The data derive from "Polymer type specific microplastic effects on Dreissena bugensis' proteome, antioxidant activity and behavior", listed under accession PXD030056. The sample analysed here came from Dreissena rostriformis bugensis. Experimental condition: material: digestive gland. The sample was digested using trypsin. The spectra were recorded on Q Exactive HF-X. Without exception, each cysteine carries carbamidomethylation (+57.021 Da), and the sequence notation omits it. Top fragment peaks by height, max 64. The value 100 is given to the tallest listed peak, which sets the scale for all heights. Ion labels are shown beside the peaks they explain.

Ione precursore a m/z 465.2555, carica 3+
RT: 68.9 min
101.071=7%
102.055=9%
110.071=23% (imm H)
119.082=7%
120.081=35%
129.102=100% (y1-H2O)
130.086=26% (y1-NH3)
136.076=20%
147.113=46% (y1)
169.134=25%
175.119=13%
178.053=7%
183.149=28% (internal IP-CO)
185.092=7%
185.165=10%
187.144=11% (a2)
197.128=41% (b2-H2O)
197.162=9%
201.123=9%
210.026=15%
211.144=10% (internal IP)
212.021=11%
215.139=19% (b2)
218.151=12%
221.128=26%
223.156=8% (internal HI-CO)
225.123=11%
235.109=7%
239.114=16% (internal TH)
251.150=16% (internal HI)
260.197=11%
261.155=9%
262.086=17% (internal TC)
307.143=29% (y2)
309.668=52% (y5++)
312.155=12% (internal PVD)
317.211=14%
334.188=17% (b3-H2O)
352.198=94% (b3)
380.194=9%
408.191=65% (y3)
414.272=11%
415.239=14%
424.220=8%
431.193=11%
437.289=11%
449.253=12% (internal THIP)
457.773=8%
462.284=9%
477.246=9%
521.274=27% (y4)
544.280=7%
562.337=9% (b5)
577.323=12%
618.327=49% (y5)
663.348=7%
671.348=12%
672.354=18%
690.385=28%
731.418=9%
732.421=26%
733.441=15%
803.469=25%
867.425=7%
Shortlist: {"ITHIPVDPITCK": "99%"}
PTMs: only the fixed ones; Chemical formula: C62H104N16O18S; Mass error: +0.8 ppm; Matched intensity: 58%; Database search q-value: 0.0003; Precursor neutral mass: 1392.745 Da; Residues the ladder does not order: I1-T2, I4-P5, V6-D7